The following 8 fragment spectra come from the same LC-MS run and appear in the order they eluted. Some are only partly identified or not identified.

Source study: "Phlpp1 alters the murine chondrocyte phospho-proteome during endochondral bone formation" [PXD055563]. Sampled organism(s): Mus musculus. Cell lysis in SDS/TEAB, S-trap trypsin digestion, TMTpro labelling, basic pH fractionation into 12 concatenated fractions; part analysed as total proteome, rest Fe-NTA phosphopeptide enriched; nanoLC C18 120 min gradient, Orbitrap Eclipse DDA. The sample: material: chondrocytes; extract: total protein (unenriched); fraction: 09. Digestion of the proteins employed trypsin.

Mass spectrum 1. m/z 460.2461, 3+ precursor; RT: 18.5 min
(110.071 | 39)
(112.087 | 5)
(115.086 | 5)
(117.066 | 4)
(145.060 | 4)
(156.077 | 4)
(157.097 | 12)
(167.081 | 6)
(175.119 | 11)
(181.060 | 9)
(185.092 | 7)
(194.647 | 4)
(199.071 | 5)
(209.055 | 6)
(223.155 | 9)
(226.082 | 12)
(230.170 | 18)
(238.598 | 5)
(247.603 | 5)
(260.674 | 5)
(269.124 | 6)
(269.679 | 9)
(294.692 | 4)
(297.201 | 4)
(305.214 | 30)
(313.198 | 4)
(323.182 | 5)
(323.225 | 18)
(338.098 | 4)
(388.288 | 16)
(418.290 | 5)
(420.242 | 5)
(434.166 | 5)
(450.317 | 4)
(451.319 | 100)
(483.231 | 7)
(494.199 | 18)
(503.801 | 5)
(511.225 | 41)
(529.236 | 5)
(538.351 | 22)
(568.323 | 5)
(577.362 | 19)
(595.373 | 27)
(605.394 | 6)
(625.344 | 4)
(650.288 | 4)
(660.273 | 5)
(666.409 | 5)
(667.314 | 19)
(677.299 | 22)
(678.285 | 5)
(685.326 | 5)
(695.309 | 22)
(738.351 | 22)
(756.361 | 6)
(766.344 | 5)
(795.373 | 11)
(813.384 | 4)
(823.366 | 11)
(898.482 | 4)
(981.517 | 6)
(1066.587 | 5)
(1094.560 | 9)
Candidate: ENERPSAGSK(+304.21), 0.99
Modifications: a TMTpro tag on K10 | Monoisotopic mass: 1377.7173 Da | Precursor mass error: -0.6 ppm | Share of listed intensity explained: 51% | Precursor neutral mass: 1377.716 Da
Explained peaks: y1 = 451.319 | y2 = 538.351 | y2(2+) = 269.679 | y3 = 595.373 | y4 = 666.409 | y7(2+) = 503.801 | y8(2+) = 568.323 | y9(2+) = 625.344 | b4 = 529.236 | y2-H2O(2+) = 260.674 | y3-H2O = 577.362 | b2-H2O = 226.082 | b4-H2O = 511.225 | b6-H2O = 695.309 | b7-H2O = 766.344 | b8-H2O = 823.366 | int GS-CO = 117.066 | int GS = 145.060 | int PS-CO = 157.097 | int PS-H2O = 167.081 | int PS = 185.092 | imm R-NH3 = 112.087 | tag ion = 305.214

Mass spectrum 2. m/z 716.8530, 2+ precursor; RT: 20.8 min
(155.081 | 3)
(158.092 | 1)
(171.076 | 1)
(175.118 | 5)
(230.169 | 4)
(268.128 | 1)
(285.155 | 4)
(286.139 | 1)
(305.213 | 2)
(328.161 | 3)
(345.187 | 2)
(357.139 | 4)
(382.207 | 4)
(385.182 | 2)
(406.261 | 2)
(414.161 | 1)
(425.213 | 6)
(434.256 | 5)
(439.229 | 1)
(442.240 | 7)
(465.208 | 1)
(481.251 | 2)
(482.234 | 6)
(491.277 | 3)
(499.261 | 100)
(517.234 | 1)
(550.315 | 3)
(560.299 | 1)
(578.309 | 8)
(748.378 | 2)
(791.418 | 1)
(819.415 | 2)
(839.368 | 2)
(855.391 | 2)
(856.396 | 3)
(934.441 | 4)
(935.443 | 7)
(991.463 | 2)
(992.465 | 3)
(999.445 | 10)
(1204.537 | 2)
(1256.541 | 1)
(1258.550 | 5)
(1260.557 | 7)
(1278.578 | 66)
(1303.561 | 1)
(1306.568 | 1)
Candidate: (+304.21)-EGSP(+15.99)GADGPP(+15.99)GR, 0.75
Precursor neutral mass: 1431.691 Da
Explained peaks: y1 = 175.118 | y3 = 345.187 | y4 = 442.240 | y5 = 499.261 | y9 = 855.391 | y11 = 999.445 | b1 = 434.256 | b2 = 491.277 | b3 = 578.309 | b5 = 748.378 | b6 = 819.415 | b7 = 934.441 | b8 = 991.463 | y1-NH3 = 158.092 | y3-NH3 = 328.161 | y4-NH3 = 425.213 | y5-NH3 = 482.234 | b3-H2O = 560.299 | a1 = 406.261 | a3 = 550.315 | a6 = 791.418 | int GP = 155.081 | int P(+15.99)G = 171.076 | int GPP(+15.99) = 268.128 | int P(+15.99)GAD = 357.139 | int P(+15.99)GADG = 414.161 | tag ion = 305.213

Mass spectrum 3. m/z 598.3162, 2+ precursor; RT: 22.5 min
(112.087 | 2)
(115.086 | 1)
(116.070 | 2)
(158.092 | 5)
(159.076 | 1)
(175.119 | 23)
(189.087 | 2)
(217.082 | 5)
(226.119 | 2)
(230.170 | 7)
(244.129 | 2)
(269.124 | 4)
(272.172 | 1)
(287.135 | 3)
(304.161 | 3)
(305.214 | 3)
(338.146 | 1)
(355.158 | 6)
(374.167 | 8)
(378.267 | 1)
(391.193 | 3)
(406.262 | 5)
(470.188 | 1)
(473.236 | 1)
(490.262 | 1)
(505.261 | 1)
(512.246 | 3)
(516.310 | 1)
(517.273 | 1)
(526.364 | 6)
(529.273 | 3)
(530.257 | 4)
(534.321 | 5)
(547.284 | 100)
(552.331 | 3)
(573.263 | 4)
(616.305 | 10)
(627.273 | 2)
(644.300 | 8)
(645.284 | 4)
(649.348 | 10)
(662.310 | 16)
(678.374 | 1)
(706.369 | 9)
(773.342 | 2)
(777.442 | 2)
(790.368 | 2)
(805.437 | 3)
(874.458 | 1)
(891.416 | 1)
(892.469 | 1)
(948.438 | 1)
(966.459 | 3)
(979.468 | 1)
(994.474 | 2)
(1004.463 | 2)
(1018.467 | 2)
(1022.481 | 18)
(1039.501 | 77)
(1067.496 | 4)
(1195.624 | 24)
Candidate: (+304.21)-TQN(+0.98)GVSER, 0.99
Modifications: a TMTpro tag on the N-terminus and deamidation on N3 | Monoisotopic mass: 1194.6165 Da | Precursor mass error: +1.1 ppm | Share of listed intensity explained: 62% | Precursor neutral mass: 1194.618 Da
Explained peaks: y1 = 175.119 | y2 = 304.161 | y3 = 391.193 | y4 = 490.262 | y5 = 547.284 | y6 = 662.310 | y7 = 790.368 | b1 = 406.262 | b2 = 534.321 | b3 = 649.348 | b4 = 706.369 | b5 = 805.437 | b6 = 892.469 | y1-NH3 = 158.092 | y2-NH3 = 287.135 | y3-NH3 = 374.167 | y4-NH3 = 473.236 | y5-H2O = 529.273 | y5-NH3 = 530.257 | y6-H2O = 644.300 | y6-NH3 = 645.284 | y7-NH3 = 773.342 | b2-H2O = 516.310 | b6-H2O = 874.458 | a1 = 378.267 | a4 = 678.374 | a5 = 777.442 | precursor = 1195.624 | int SE-CO = 189.087 | int SE = 217.082 | int GVS-H2O = 226.119 | int GVS = 244.129 | imm R-NH3 = 112.087 | tag ion = 305.214

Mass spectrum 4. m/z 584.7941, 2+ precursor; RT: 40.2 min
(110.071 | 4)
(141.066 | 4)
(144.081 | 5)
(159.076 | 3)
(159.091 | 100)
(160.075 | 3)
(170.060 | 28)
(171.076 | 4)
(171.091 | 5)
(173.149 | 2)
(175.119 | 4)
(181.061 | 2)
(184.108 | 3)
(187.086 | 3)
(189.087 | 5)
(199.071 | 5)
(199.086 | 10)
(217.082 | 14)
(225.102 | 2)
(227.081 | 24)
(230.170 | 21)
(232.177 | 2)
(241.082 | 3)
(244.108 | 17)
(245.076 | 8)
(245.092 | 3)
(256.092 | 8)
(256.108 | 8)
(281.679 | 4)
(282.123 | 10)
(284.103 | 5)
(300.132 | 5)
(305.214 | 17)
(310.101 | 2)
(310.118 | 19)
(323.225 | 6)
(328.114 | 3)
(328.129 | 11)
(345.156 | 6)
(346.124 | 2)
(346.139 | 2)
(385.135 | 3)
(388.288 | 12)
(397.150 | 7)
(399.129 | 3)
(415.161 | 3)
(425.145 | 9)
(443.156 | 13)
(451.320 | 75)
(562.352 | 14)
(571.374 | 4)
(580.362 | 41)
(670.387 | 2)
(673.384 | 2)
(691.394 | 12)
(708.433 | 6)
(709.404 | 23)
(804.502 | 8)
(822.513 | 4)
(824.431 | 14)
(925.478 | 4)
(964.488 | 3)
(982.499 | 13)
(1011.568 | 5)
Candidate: WGTDEEK(+304.21), 0.99
Modifications: a TMTpro tag on K7 | Monoisotopic mass: 1167.5733 Da | Precursor mass error: +0.3 ppm | Share of listed intensity explained: 57% | Precursor neutral mass: 1167.574 Da
Explained peaks: y1 = 451.320 | y2 = 580.362 | y3 = 709.404 | y4 = 824.431 | y5 = 925.478 | y6 = 982.499 | b2 = 244.108 | b3 = 345.156 | y2-H2O = 562.352 | y3-H2O = 691.394 | y6-H2O = 964.488 | int GT-H2O = 141.066 | int GT = 159.076 | int TD-CO = 189.087 | int TD-H2O = 199.071 | int TD = 217.082 | int DE = 245.076 | int TDE-H2O = 328.114 | int TDE = 346.124 | imm W = 159.091 | tag ion = 305.214

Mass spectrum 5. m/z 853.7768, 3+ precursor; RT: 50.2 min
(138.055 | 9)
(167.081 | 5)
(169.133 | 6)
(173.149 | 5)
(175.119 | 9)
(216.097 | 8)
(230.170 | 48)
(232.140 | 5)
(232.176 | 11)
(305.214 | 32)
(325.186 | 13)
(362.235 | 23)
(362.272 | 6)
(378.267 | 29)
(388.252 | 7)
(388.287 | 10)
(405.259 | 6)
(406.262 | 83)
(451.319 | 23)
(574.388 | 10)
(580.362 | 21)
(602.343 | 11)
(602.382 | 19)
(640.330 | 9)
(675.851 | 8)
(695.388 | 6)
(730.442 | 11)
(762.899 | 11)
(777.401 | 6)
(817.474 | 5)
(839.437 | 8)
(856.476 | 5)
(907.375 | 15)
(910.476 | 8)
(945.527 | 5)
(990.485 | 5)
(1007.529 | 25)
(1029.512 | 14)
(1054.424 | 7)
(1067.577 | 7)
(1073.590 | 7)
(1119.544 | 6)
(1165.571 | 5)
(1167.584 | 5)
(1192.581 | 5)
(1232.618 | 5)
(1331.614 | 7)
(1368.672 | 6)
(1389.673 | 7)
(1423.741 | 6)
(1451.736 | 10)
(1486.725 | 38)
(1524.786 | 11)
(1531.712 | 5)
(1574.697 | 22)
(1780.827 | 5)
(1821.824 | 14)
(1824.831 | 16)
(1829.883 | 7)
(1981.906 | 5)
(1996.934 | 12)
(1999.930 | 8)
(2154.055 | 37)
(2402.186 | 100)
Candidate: not identified
Precursor neutral mass: 2558.309 Da

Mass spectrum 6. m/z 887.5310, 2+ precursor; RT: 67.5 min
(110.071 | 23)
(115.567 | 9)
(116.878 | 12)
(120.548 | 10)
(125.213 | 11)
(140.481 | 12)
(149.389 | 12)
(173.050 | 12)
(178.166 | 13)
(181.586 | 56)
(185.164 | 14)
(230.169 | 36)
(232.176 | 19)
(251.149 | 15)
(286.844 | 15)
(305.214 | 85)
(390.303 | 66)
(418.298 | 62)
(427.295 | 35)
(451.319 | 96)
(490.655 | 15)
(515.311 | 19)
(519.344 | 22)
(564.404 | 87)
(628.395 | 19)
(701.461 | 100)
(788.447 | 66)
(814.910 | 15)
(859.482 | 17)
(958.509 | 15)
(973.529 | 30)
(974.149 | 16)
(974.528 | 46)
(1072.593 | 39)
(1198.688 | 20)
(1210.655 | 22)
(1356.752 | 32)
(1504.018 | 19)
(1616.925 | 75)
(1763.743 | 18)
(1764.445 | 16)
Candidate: (+304.21)-ITGPDANVHLK(+304.21) at M+1, 0.99
Modifications: a TMTpro tag on the N-terminus and a TMTpro tag on K11 | Monoisotopic mass: 1772.0442 Da | Share of listed intensity explained: 57% | Precursor neutral mass: 1773.047 Da (M+1 peak)
Explained peaks: y1 = 451.319 | y2 = 564.404 | y3 = 701.461 | b1 = 418.298 | b2 = 519.344 | b5 = 788.447 | b6 = 859.482 | b7 = 973.529 | b8 = 1072.593 | a1 = 390.303 | int HL = 251.149 | imm H = 110.071 | tag ion = 305.214 | b7 iso1 = 974.528

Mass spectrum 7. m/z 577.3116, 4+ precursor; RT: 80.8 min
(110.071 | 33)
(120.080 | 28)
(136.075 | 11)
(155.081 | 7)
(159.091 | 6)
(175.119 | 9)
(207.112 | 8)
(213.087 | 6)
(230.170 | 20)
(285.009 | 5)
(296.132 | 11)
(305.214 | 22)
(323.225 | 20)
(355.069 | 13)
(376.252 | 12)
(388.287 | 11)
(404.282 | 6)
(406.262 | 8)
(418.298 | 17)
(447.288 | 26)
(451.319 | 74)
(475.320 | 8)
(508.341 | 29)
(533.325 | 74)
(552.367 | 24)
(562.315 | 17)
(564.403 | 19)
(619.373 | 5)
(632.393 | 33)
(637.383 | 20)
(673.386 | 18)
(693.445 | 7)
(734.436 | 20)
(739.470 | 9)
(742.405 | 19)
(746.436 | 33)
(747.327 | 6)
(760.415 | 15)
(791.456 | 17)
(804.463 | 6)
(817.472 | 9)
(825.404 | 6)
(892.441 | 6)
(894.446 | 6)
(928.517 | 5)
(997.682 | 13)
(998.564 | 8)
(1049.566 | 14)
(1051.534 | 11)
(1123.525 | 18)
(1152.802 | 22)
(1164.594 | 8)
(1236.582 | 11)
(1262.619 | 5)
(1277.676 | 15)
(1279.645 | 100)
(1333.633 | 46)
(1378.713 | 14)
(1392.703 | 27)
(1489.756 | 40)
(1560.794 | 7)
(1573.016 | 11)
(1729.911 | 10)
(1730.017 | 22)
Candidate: (+304.21)-LDVNAPDIDVHGPEGK(+304.21), carrying a sodium ion in place of a proton (+21.982 Da) at an undetermined site, 0.90
Precursor neutral mass: 2305.217 Da
Explained peaks: y1 = 451.319 | y2 = 508.341 | y3 = 637.383 | y4 = 734.436 | y5 = 791.456 | y6 = 928.517 | y8 = 1164.594 | y9 = 1277.676 | y10 = 1392.703 | y11 = 1489.756 | y12 = 1560.794 | b1 = 418.298 | b2 = 533.325 | b3 = 632.393 | b4 = 746.436 | b5 = 817.472 | b9 = 1279.645 | b10 = 1378.713 | y3-H2O = 619.373 | b9-NH3 = 1262.619 | int GP = 155.081 | int PD = 213.087 | imm H = 110.071 | tag ion = 305.214

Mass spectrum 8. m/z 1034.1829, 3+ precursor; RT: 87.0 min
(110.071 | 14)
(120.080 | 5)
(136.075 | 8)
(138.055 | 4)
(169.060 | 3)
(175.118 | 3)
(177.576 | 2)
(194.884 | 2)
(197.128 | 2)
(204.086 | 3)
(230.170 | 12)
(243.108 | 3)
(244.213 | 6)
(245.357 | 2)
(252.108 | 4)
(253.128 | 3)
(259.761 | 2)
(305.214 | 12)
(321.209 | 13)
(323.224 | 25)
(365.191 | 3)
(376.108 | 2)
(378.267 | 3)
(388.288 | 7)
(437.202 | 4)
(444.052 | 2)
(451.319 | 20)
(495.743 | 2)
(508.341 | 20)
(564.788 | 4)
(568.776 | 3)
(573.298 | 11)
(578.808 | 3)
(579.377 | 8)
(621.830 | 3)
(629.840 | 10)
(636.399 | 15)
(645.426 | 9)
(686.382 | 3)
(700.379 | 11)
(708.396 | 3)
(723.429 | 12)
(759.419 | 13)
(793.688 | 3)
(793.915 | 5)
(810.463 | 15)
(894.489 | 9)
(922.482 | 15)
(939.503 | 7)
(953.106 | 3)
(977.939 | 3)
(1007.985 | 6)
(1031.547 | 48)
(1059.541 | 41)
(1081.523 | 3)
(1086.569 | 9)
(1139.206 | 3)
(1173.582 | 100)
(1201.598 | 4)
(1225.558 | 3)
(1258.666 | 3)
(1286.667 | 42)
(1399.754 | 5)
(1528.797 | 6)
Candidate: (+304.21)-EIET(-18.01)YHNLLEGGQEDFESSGAGK(+304.21), 0.55; or (+304.21)-E(-18.01)IETYHNLLEGGQEDFESSGAGK(+304.21), 0.15; or (+304.21)-EIE(-18.01)TYHNLLEGGQEDFESSGAGK(+304.21), 0.15
Positional isomers that this scan does not fully resolve.
Precursor neutral mass: 3099.527 Da
Explained peaks (best match): y1 = 451.319 | y2 = 508.341 | y3 = 579.377 | y4 = 636.399 | y5 = 723.429 | y6 = 810.463 | y7 = 939.503 | y8 = 1086.569 | y9 = 1201.598 | b4 = 759.419 | b5 = 922.482 | b6 = 1059.541 | b7 = 1173.582 | b8 = 1286.667 | b9 = 1399.754 | b9(2+) = 700.379 | b10 = 1528.797 | b15(2+) = 1007.985 | b16(2+) = 1081.523 | a5 = 894.489 | a6 = 1031.547 | a8 = 1258.666 | int GGQ = 243.108 | int HN = 252.108 | int HNL = 365.191 | imm H = 110.071 | imm F = 120.080 | imm Y = 136.075 | tag ion = 305.214